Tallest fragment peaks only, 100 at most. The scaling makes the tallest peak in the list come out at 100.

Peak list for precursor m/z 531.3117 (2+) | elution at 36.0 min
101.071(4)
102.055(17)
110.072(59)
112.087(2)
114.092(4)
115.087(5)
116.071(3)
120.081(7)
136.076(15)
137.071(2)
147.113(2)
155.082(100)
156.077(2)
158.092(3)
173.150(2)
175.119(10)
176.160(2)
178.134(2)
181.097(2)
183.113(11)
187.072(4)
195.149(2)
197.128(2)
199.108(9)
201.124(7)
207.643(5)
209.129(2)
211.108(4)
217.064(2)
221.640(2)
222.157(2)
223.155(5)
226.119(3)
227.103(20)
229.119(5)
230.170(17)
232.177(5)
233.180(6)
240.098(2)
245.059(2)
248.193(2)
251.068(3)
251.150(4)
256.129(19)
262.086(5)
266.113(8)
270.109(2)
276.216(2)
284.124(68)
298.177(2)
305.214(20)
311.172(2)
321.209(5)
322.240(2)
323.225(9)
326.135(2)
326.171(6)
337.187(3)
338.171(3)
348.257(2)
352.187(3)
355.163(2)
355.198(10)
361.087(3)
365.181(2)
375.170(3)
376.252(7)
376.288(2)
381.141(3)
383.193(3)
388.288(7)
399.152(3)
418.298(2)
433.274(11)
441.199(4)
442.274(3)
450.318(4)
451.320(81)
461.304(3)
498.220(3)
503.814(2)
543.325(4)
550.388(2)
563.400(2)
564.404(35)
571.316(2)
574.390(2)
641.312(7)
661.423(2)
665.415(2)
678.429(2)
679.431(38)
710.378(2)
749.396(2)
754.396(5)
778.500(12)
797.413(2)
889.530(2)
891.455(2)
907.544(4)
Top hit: GPEVDIK[TMTpro]
Certainty: weak, 45%
Not ruled out: GPEVDLK[TMTpro] [weak, 45%]
These differ only by I and L, which have the same mass.
Fragment assignments for the leading candidate:
y1 451.320
y2 564.404
y3 679.431
y4 778.500
y5 907.544
b2 155.082
b3 284.124
b4 383.193
b5 498.220
y3-H2O 661.423
y5-H2O 889.530
b2-H2O 137.071
b3-H2O 266.113
b4-H2O 365.181
a3 256.129
a4 355.198
int PE-CO 199.108
int EV-CO 201.124
int EV-H2O 211.108
int PE 227.103
int EV 229.119
int PEV 326.171
int PEVD 441.199
Imm-E 102.055
whole tag 305.214

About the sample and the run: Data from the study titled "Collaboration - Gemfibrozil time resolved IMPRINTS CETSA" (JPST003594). Organism(s): Homo sapiens. PC3 cells treated with gemfibrozil or DMSO, heat-challenged at several temperatures, soluble proteins digested, TMT16 labelled and pooled per temperature, fractionated offline, analysed on a Q Exactive. Sample details: strain: PC3; fraction: 18. Protease used: trypsin. Acquisition: HCD on Q Exactive.